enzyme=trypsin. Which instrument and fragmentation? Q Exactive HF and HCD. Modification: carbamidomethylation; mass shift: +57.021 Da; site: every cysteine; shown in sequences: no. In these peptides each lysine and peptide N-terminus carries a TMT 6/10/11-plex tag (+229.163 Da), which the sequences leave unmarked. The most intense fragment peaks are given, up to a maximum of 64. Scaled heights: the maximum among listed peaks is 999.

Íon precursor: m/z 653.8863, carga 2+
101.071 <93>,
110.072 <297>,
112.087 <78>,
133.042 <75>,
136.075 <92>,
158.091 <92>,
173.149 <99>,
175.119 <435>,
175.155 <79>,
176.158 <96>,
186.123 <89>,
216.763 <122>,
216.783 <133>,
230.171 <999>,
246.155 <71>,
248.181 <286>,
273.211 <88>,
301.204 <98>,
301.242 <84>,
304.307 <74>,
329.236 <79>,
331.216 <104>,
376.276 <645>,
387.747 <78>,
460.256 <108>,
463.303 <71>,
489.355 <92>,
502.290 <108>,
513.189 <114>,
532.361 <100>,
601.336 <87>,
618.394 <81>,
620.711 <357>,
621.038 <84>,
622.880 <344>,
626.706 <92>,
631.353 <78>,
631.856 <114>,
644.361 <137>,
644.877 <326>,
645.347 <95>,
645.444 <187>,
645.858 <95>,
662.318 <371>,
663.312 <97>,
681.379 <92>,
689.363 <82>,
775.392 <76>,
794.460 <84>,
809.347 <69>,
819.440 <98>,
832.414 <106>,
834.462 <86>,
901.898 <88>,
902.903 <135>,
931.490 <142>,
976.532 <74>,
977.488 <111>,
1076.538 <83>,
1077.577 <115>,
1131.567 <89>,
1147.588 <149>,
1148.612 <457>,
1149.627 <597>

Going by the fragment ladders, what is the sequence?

Taking the precursor at m/z 653.8863 with its charge of 2+, we get a neutral mass of 1305.758 Da.

y ladder from the C-terminus, baseline water + proton = 19.018:
y1 376.276: +357.258 = K(+229.16)
y? 532.361: +156.085 = maybe R, or G + V; order not shown
y? 645.444: +113.083 = L/I
y? 976.532: +331.088 = an unresolved gap
The last y ion falls 330.23 short of MH+, which corresponds to T with the terminal +229.16

Beginning at a proton (1.007), read the b ions from the N-terminus:
b1 331.216: +330.209 = T with the terminal +229.16
b2 460.256: +129.040 = E
b4 662.318: +202.062 = maybe A + M, or D + S; order not shown
b5 775.392: +113.074 = L/I
b6 832.414: +57.022 = G
b7 931.490: +99.076 = V
End of the b ladder to MH+ - H2O: 357.26 = K(+229.16)

These singly charged ions give only part of the sequence: TE[gap 202.062]LGVK. Each L may be isoleucine.

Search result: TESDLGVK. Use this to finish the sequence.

The gap of 202.062 is SD, calculated 202.059.
The peptide's calculated mass is 1305.755 Da.

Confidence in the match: very strong, 99%
Labelled peaks: 230.171: cleaved tag | 331.216: b1 | 376.276: y1 | 460.256: b2 | 532.361: y3 | 644.877: precursor-18^2+ | 645.444: y4 | 662.318: b4 | 775.392: b5 | 832.414: b6 | 931.490: b7 | 976.532: y7